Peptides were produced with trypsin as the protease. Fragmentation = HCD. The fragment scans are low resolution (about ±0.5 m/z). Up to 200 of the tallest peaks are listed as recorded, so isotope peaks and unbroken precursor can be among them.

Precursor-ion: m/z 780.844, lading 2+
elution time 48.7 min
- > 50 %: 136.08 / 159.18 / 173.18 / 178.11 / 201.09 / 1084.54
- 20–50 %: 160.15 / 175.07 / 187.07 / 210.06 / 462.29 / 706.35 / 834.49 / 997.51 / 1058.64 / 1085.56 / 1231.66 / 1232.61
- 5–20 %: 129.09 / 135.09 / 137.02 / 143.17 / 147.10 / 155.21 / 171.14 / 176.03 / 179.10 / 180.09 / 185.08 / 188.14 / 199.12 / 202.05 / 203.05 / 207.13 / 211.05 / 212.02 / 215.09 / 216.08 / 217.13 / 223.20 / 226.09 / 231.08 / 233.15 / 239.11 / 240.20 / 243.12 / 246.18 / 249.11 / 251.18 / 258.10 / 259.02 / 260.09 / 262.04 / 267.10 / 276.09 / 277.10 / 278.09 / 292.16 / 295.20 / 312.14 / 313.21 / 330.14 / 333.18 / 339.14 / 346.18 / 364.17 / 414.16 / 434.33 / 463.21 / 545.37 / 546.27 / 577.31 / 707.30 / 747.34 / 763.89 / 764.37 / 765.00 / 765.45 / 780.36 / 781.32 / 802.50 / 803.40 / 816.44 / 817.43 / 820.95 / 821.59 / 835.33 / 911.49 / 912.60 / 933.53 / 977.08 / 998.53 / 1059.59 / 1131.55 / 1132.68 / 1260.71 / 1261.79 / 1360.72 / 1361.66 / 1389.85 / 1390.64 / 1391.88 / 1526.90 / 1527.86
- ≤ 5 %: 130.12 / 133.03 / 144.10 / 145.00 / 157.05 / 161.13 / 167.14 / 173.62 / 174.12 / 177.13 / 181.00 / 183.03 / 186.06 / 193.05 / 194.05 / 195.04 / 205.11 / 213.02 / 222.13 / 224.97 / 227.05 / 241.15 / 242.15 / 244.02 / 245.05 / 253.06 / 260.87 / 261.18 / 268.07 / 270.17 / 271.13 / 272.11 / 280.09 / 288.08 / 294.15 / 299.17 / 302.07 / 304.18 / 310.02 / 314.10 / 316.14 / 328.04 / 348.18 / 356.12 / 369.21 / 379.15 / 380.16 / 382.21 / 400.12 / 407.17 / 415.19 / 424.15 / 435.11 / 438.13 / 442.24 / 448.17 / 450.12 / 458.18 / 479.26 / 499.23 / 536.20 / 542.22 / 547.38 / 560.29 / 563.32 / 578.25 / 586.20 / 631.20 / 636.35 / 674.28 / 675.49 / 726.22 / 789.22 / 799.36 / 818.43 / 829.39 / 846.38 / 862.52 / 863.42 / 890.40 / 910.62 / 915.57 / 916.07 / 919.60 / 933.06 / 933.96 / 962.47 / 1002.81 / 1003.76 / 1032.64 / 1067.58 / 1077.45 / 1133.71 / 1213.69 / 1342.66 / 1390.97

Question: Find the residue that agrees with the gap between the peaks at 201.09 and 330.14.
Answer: For a gap of 129.05, the match is glutamate (E), with residue mass 129.04.

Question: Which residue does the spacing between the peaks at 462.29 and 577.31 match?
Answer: They sit 115.02 apart, and that matches aspartate (D) (residue mass 115.03).

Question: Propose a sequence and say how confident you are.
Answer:
1) SLEFSYQEDESAR	very strong

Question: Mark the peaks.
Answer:
- 175.07: y1
- 246.18: y2
- 333.18: y3
- 462.29: y4
- 577.31: y5
- 706.35: y6
- 834.49: y7
- 997.51: y8
- 1084.54: y9
- 1231.66: y10
- 1360.72: y11
- 201.09: b2
- 330.14: b3
- 816.44: y7-H2O
- 817.43: y7-NH3
- 312.14: b3-H2O
- 173.18: a2
- 136.08: Y immonium
- 463.21: y4 M+1
- 578.25: y5 M+1
- 707.30: y6 M+1
- 818.43: y7-NH3 M+1
- 835.33: y7 M+1
- 998.53: y8 M+1
- 1085.56: y9 M+1
- 1232.61: y10 M+1
- 1361.66: y11 M+1

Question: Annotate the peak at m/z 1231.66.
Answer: It is y10 at m/z 1231.66: the last 10 residues (FSYQEDESAR), charge 1+.

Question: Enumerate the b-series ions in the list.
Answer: b2 and b3.

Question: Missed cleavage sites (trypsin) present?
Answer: It has none.

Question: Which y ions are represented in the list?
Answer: y1, y2, y3, y4, y5, y6, y7, y8, y9, y10 and y11.